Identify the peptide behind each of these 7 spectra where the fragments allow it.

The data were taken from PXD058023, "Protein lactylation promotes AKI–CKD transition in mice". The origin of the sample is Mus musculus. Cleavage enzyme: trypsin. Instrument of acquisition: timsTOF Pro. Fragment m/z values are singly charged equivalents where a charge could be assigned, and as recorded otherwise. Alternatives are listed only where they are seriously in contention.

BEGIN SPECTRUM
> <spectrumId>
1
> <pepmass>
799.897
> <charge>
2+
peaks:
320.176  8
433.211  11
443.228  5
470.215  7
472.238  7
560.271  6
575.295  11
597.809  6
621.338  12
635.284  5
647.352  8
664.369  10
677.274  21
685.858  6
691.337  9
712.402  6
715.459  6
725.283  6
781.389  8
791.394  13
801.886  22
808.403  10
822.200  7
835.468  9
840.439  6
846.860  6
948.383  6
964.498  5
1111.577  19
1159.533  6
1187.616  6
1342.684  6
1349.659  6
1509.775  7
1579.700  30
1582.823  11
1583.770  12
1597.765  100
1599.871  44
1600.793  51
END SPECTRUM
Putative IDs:
1) EQMVFEK[hydroxyisobutyryl]NVFNK (about even, 40%)
Explained peaks: y5+ at 621.338, b5+ at 635.284, y6+ at 835.468, y8+ at 1111.577

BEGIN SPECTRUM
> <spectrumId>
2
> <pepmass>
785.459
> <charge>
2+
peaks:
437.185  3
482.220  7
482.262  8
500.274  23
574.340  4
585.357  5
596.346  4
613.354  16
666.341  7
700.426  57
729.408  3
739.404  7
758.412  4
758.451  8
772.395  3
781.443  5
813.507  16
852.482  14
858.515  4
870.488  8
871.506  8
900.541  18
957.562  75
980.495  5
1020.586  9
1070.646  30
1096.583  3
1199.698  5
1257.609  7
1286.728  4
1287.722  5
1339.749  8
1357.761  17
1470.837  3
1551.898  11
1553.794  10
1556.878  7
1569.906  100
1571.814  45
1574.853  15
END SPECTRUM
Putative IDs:
1) VIASELGSLPELK[hydroxyisobutyryl]K (highly likely, 90%)
Residues whose order the peaks leave open: P10-E11, L12-K14
Explained peaks: b5-H2O+ at 482.262, b5+ at 500.274, y4-H2O+ at 585.357, b6+ at 613.354, y5+ at 700.426, b8-H2O+ at 739.404, y6+ at 813.507, b9-H2O+ at 852.482, b9+ at 870.488, y7+ at 900.541, y8+ at 957.562, y9+ at 1070.646, b11+ at 1096.583, y10+ at 1199.698, y11+ at 1286.728, y11+ 13C at 1287.722, y12-H2O+ at 1339.749, y12+ at 1357.761, y13+ at 1470.837, precursor+ at 1569.906

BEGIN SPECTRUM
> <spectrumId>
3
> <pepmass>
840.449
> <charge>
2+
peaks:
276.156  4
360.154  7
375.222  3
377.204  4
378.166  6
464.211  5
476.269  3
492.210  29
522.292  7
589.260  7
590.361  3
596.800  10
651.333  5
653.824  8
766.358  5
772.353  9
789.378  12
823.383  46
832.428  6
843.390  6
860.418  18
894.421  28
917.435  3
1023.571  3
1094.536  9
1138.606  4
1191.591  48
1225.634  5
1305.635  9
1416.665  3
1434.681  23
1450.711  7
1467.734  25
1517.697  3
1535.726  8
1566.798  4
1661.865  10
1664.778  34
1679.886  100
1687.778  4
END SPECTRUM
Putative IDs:
1) IVQNSN[Deamidated]GYK[hydroxyisobutyryl]IVTEK (about even, 40%)
Explained peaks: y2+ at 276.156, y3+ at 377.204, y4+ at 476.269, y8+ at 1023.571, y9+ at 1138.606, y10+ at 1225.634, y12-NH3+ at 1450.711, y12+ at 1467.734, y13+ at 1566.798, precursor+ at 1679.886

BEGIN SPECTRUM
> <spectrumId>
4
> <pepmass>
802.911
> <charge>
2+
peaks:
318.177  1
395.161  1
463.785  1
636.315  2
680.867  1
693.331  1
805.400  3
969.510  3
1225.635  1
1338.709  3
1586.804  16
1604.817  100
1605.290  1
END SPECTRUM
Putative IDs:
1) EHQQLGK[hydroxyisobutyryl]GAFTFR (less likely, 35%)
Explained peaks: b3+ at 395.161, b5+ at 636.315, b6+ at 693.331, y8+ at 969.510, y11+ at 1338.709, precursor+ at 1604.817

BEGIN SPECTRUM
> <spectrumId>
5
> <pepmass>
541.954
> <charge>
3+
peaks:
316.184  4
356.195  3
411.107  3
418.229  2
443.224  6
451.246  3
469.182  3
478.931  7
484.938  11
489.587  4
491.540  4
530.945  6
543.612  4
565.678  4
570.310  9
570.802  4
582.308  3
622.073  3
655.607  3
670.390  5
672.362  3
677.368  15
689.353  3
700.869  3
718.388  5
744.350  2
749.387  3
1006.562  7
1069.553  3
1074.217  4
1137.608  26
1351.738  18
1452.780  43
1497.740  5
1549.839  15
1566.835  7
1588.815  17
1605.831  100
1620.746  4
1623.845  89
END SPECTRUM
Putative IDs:
1) GNTK[hydroxyisobutyryl]MSIHLIHMR (highly likely, 85%)
Residues whose order the peaks leave open: S6-I10, H11-R13
Explained peaks: y3+ at 443.224, y11+++ at 484.938, b10-H2O++ at 582.308, y11-NH3++ at 718.388, y8+ at 1006.562, y9+ at 1137.608, y10+ at 1351.738, y11+ at 1452.780, y12+ at 1566.835, precursor+ at 1623.845

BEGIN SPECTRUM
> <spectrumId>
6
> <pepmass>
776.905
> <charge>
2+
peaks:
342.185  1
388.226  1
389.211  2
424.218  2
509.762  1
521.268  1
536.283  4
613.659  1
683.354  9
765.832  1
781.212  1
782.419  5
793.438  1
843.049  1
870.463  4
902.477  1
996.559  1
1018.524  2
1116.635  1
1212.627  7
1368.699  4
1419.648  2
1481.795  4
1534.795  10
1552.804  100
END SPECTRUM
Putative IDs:
1) GPSVTDK[hydroxyisobutyryl]VFFDVR (highly likely, 90%)
Residues whose order the peaks leave open: G1-V4, T5-D6, D11-R13
Explained peaks: y3+ at 389.211, b5-H2O+ at 424.218, y4+ at 536.283, y5+ at 683.354, y6+ at 782.419, b8+ at 870.463, y7+ at 996.559, y9+ at 1212.627, precursor+ at 1552.804

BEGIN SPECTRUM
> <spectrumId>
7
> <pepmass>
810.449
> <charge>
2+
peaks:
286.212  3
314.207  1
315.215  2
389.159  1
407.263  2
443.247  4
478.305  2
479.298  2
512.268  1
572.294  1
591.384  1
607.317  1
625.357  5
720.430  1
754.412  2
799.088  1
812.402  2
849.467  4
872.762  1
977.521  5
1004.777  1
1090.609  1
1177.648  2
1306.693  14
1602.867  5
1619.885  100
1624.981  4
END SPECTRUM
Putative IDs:
1) K[hydroxyisobutyryl]VESLQEEIAFLK (highly likely, 90%)
Residues whose order the peaks leave open: K1-V2, F11-K13
Explained peaks: a2+ at 286.212, b2+ at 314.207, y3+ at 407.263, b3+ at 443.247, y4+ at 478.305, b4-H2O+ at 512.268, y5+ at 591.384, b10++ at 607.317, b5-H2O+ at 625.357, y6+ at 720.430, y7+ at 849.467, y8+ at 977.521, y9+ at 1090.609, y10+ at 1177.648, y11+ at 1306.693, precursor+ at 1619.885